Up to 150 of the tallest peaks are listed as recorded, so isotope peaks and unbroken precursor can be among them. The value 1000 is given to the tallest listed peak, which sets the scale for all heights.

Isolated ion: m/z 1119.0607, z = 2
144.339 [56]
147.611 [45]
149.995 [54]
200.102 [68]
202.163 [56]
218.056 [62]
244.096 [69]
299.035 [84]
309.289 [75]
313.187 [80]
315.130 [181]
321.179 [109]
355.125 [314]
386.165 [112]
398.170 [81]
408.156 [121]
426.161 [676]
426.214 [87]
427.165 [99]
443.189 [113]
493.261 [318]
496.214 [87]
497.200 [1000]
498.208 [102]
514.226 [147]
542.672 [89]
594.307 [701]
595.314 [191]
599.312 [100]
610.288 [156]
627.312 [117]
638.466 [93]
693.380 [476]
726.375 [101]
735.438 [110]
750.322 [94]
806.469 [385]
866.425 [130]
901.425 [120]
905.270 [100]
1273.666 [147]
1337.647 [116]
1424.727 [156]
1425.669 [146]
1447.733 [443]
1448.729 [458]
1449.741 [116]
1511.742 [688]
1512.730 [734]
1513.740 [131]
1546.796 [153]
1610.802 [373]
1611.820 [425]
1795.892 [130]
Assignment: QADGAALVSSGNNM(+15.99)VLVTATSSK (firm, 99%)
Intensity explained: 69%; Species: Bdellovibrio bacteriovorus; Observed mass: 2236.107 Da; Order not fixed by the main ion series: Q1-A2, G4-A5, G11-V15, A19-T20, S21-K23
Assigned peaks: 497.200 = b6-NH3 | 594.307 = y6 | 1511.742 = y15 | 426.161 = b5-NH3 | 693.380 = y7 | 1448.729 = y15-CH4SO 13C | 1447.733 = y15-CH4SO | 806.469 = y8 | 1610.802 = y16 | 493.261 = y5 | 355.125 = b4-NH3 | 595.314 = y6 13C | 315.130 = b3 | 610.288 = b7-NH3 | 1424.727 = y14 | 514.226 = b6 | 627.312 = b7 | 1449.741 = y15-CH4SO 13C2 | 1337.647 = y13 | 443.189 = b5 | 321.179 = y3 | 498.208 = b6-NH3 13C | 726.375 = b8 | 599.312 = a7 | 427.165 = b5-NH3 13C | 496.214 = b6-H2O | 313.187 = internal GAAL | 200.102 = b2

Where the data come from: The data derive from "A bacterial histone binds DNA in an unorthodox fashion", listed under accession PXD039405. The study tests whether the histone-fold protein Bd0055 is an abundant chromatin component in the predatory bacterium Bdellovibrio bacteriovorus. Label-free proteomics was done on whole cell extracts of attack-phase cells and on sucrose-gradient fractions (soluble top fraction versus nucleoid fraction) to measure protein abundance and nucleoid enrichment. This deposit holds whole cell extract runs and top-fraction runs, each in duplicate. Sample conditions: organism: Bdellovibrio bacteriovorus; material: cells; extract: whole cell extract; method: Q Exactive, HCD, 120 min gradient. Proteolysis: trypsin. Frag. method: HCD.